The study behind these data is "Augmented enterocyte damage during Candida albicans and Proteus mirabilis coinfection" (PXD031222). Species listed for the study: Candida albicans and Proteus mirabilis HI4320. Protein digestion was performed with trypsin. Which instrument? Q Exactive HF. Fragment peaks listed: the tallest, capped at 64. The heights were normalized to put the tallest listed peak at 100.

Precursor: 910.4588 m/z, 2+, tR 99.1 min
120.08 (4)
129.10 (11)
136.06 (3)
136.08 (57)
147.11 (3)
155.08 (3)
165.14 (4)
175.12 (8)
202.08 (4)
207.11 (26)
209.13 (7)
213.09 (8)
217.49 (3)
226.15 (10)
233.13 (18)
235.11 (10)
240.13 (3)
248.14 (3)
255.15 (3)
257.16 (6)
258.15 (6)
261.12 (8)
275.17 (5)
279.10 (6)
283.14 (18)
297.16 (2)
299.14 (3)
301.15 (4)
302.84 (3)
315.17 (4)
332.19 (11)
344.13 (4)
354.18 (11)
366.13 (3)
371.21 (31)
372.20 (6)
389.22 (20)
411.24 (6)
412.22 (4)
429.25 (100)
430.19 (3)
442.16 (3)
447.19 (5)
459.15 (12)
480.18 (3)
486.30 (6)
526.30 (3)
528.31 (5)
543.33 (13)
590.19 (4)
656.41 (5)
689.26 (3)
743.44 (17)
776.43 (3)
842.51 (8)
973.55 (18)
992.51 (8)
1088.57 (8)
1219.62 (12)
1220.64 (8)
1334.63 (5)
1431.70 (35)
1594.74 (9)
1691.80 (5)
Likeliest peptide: KPYPDMDMVSIGPTIR (confident, 99%)
Modified residues: none
Elemental formula: C80H130N20O24S2
Monoisotopic mass: 1818.9008 Da
Share of listed intensity explained: 53%
Backbone bonds with an ion: 12 of 15
Observed mass: 1818.903 Da
Stretches of unproven order: P4-D5, P13-I15
Peak labels: 136.08 immonium Y; 1431.70 y13; 371.21 b3-H2O; 389.22 b3; 973.55 y9; 233.13 internal PY-CO; 743.44 y7; 543.33 y5; 1219.62 y11; 459.15 internal PDMD; 226.15 b2; 1594.74 y14; 261.12 internal PY; 175.12 y1; 842.51 y8; 213.09 internal PD; 1088.57 y10; 209.13 b2-NH3; 258.15 internal SIG; 372.20 b3-NH3; 486.30 y4; 1691.80 y15; 656.41 y6; 590.19 internal PDMDM; 344.13 internal PDM; 240.13 internal SIG-H2O; 526.30 y5-NH3; 689.26 internal PDMDMV; 155.08 internal GP
Further peaks fit a co-eluting peptide: AYYDSNISEFTVPGQK (2+), giving 147.11 y1; 235.11 b2; 275.17 y2; 332.19 y3; 429.25 y4; 528.31 y5; 776.43 y7; 992.51 y9